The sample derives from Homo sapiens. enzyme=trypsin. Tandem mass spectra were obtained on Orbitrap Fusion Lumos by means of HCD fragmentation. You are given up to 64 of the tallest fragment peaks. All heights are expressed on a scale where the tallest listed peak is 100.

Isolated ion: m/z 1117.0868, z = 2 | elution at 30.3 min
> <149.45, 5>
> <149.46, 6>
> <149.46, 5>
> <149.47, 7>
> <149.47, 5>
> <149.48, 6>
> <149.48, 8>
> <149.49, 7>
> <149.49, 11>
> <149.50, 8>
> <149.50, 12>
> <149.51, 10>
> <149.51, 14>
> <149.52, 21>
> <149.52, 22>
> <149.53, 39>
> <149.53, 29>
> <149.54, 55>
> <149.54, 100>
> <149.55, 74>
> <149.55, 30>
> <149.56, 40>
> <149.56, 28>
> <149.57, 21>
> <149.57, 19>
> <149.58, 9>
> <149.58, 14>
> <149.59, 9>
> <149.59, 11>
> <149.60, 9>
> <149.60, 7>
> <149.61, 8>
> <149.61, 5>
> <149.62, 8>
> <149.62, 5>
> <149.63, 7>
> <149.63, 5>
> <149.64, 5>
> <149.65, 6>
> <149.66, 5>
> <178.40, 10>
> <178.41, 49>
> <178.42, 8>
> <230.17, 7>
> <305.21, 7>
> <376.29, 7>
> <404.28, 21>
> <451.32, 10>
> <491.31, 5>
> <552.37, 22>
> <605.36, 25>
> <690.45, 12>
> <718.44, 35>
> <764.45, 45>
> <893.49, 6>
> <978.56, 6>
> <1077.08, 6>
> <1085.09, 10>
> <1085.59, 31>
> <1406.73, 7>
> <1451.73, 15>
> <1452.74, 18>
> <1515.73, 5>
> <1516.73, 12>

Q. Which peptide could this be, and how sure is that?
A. (tmtpro)-VSNLPYSM(ox)QEPDTK(tmtpro) (99%)

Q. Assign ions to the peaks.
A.
- 305.21: whole tag
- 376.29: a1+
- 404.28: b1+
- 451.32: y1+
- 491.31: b2+
- 552.37: y2+
- 605.36: b3+
- 690.45: a4+
- 718.44: b4+
- 764.45: y4+
- 893.49: y5+
- 978.56: b6+
- 1085.09: parent-CH4SO++
- 1451.73: y10-CH4SO+
- 1452.74: y10-CH4SO+ 13C
- 1515.73: y10+

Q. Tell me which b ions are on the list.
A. b1, b2, b3, b4 and b6.

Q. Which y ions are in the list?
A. y1, y2, y4, y5 and y10.

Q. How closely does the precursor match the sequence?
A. Referenced to the computed m/z of 1117.0869, the error is -0.1 ppm.

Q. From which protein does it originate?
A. Spliceosome associated factor 3, U4/U6 recycling protein (SART3, Q15020), residues 708 to 721.